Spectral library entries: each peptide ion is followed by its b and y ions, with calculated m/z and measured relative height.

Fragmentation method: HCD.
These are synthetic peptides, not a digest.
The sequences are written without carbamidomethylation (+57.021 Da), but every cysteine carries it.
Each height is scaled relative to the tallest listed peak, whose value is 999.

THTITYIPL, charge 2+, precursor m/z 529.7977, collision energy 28
830.441 : 220 b7
717.357 : 190 b6
554.293 : 50 b5
453.246 : 30 b4
340.162 : 30 b3
239.114 : 40 b2
229.155 : 999 y2
132.102 : 10 y1

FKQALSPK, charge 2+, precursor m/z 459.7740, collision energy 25
771.472 : 40 y7
675.382 : 70 b6
643.377 : 999 y6
588.350 : 60 b5
515.319 : 250 y5
475.266 : 30 b4
444.282 : 60 y4
404.229 : 110 b3
386.240 : 300 y7 2+
331.198 : 150 y3
276.171 : 410 b2
244.166 : 170 y2
147.113 : 30 y1

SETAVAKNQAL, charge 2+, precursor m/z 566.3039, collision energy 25
1000.506 : 120 b10
929.469 : 250 b9
915.526 : 500 y9
814.478 : 410 y8
801.410 : 60 b8
743.441 : 749 y7
687.367 : 30 b7
644.373 : 999 y6
573.336 : 340 y5
559.272 : 100 b6
500.757 : 290 b10 2+
488.235 : 250 b5
465.238 : 240 b9 2+
458.267 : 140 y9 2+
445.241 : 60 y4
401.209 : 30 b8 2+
389.167 : 360 b4
372.224 : 80 y7 2+
318.130 : 340 b3
217.082 : 599 b2
203.139 : 210 y2
132.102 : 120 y1